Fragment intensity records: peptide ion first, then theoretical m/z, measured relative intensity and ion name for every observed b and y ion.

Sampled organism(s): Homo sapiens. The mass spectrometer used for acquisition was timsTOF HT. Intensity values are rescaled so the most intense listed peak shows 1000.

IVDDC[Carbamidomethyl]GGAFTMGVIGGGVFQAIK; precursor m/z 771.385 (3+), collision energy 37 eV
mz: 331.234 | y: 629 | ion: y3
mz: 495.293 | y: 930 | ion: y10(2+)
mz: 603.244 | y: 433 | ion: b5
mz: 606.361 | y: 1000 | ion: y5
mz: 762.451 | y: 504 | ion: y7
mz: 762.916 | y: 594 | ion: y15(2+)
mz: 788.324 | y: 273 | ion: b8
mz: 819.472 | y: 727 | ion: y8
mz: 876.494 | y: 419 | ion: y9
mz: 935.393 | y: 455 | ion: b9
mz: 989.578 | y: 392 | ion: y10
mz: 1036.440 | y: 378 | ion: b10
mz: 1088.646 | y: 217 | ion: y11
mz: 1224.502 | y: 273 | ion: b12

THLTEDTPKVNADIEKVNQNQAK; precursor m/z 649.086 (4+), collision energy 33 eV
mz: 239.114 | y: 398 | ion: b2
mz: 346.208 | y: 398 | ion: y3
mz: 453.246 | y: 415 | ion: b4
mz: 512.259 | y: 545 | ion: b9(2+)
mz: 582.288 | y: 761 | ion: b5
mz: 586.325 | y: 489 | ion: y10(2+)
mz: 588.310 | y: 449 | ion: y5
mz: 679.357 | y: 205 | ion: y12(2+)
mz: 697.315 | y: 273 | ion: b6
mz: 702.353 | y: 528 | ion: y6
mz: 711.847 | y: 1000 | ion: b13(2+)
mz: 768.389 | y: 534 | ion: b14(2+)
mz: 801.421 | y: 449 | ion: y7
mz: 849.960 | y: 653 | ion: y15(2+)
mz: 949.010 | y: 545 | ion: y17(2+)
mz: 1171.643 | y: 188 | ion: y10

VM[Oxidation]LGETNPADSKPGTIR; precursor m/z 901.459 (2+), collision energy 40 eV
mz: 417.217 | y: 1000 | ion: b4
mz: 543.325 | y: 625 | ion: y5
mz: 758.452 | y: 354 | ion: y7
mz: 761.350 | y: 531 | ion: b7
mz: 873.479 | y: 833 | ion: y8
mz: 1044.467 | y: 1000 | ion: b10
mz: 1442.723 | y: 594 | ion: y14

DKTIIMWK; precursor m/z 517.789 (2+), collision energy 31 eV
mz: 244.129 | y: 550 | ion: b2
mz: 333.192 | y: 685 | ion: y2
mz: 345.177 | y: 1000 | ion: b3
mz: 464.233 | y: 263 | ion: y3
mz: 571.345 | y: 149 | ion: b5
mz: 577.317 | y: 647 | ion: y4
mz: 690.401 | y: 741 | ion: y5
mz: 791.448 | y: 993 | ion: y6
mz: 888.465 | y: 180 | ion: b7
mz: 919.543 | y: 391 | ion: y7

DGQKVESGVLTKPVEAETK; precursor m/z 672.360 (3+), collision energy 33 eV
mz: 450.725 | y: 899 | ion: b9(2+)
mz: 528.278 | y: 765 | ion: b5
mz: 558.319 | y: 1000 | ion: y10(2+)
mz: 636.364 | y: 591 | ion: y12(2+)
mz: 657.320 | y: 356 | ion: b6
mz: 773.404 | y: 543 | ion: y7
mz: 801.374 | y: 289 | ion: b8
mz: 900.442 | y: 235 | ion: b9
mz: 901.499 | y: 591 | ion: y8
mz: 934.984 | y: 181 | ion: b18(2+)
mz: 1002.547 | y: 235 | ion: y9
mz: 1013.526 | y: 329 | ion: b10
mz: 1114.574 | y: 248 | ion: b11

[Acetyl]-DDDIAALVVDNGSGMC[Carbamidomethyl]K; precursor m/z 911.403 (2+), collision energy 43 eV
mz: 273.072 | y: 251 | ion: b2
mz: 307.143 | y: 406 | ion: y2
mz: 388.099 | y: 722 | ion: b3
mz: 495.205 | y: 211 | ion: y4
mz: 501.183 | y: 1000 | ion: b4
mz: 572.220 | y: 588 | ion: b5
mz: 582.237 | y: 246 | ion: y5
mz: 639.259 | y: 190 | ion: y6
mz: 643.257 | y: 842 | ion: b6
mz: 753.302 | y: 241 | ion: y7
mz: 756.341 | y: 495 | ion: b7
mz: 855.409 | y: 297 | ion: b8
mz: 868.329 | y: 96 | ion: y8
mz: 954.478 | y: 136 | ion: b9
mz: 967.397 | y: 692 | ion: y9
mz: 1066.466 | y: 559 | ion: y10
mz: 1179.550 | y: 412 | ion: y11
mz: 1250.587 | y: 251 | ion: y12
mz: 1321.624 | y: 163 | ion: y13
mz: 1327.601 | y: 83 | ion: b13

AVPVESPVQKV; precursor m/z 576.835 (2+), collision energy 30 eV
mz: 570.361 | y: 326 | ion: y5
mz: 657.393 | y: 471 | ion: y6
mz: 786.436 | y: 1000 | ion: y7
mz: 885.504 | y: 406 | ion: y8
mz: 982.557 | y: 391 | ion: y9

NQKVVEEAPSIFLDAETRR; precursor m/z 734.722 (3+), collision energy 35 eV
mz: 243.109 | y: 1000 | ion: b2
mz: 470.272 | y: 305 | ion: b4
mz: 569.341 | y: 235 | ion: b5
mz: 688.370 | y: 629 | ion: y12(2+)
mz: 752.891 | y: 530 | ion: y13(2+)
mz: 817.413 | y: 338 | ion: y14(2+)
mz: 866.947 | y: 164 | ion: y15(2+)
mz: 898.463 | y: 169 | ion: b8
mz: 916.481 | y: 446 | ion: y16(2+)
mz: 980.529 | y: 347 | ion: y17(2+)

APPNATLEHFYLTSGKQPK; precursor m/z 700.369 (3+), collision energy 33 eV
mz: 244.166 | y: 401 | ion: y2
mz: 451.230 | y: 328 | ion: b5
mz: 584.822 | y: 514 | ion: y10(2+)
mz: 644.373 | y: 650 | ion: y6
mz: 728.367 | y: 232 | ion: b13(2+)
mz: 745.420 | y: 237 | ion: y7
mz: 774.414 | y: 520 | ion: y13(2+)
mz: 917.478 | y: 424 | ion: y16(2+)
mz: 966.005 | y: 1000 | ion: y17(2+)
mz: 1021.568 | y: 672 | ion: y9

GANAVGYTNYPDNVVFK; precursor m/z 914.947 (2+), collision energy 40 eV
mz: 294.181 | y: 667 | ion: y2
mz: 314.146 | y: 611 | ion: b4
mz: 413.214 | y: 771 | ion: b5
mz: 470.236 | y: 597 | ion: b6
mz: 492.318 | y: 507 | ion: y4
mz: 633.299 | y: 1000 | ion: b7
mz: 734.347 | y: 306 | ion: b8
mz: 818.441 | y: 382 | ion: y7
mz: 848.390 | y: 542 | ion: b9
mz: 981.504 | y: 278 | ion: y8
mz: 1011.453 | y: 569 | ion: b10
mz: 1095.547 | y: 361 | ion: y9
mz: 1108.506 | y: 472 | ion: b11
mz: 1196.595 | y: 500 | ion: y10
mz: 1359.658 | y: 465 | ion: y11
mz: 1416.679 | y: 500 | ion: y12
mz: 1515.748 | y: 583 | ion: y13

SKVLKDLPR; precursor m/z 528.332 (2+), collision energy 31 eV
mz: 272.172 | y: 440 | ion: y2
mz: 315.203 | y: 1000 | ion: b3
mz: 628.378 | y: 220 | ion: y5
mz: 671.409 | y: 433 | ion: b6
mz: 741.462 | y: 687 | ion: y6
mz: 840.530 | y: 513 | ion: y7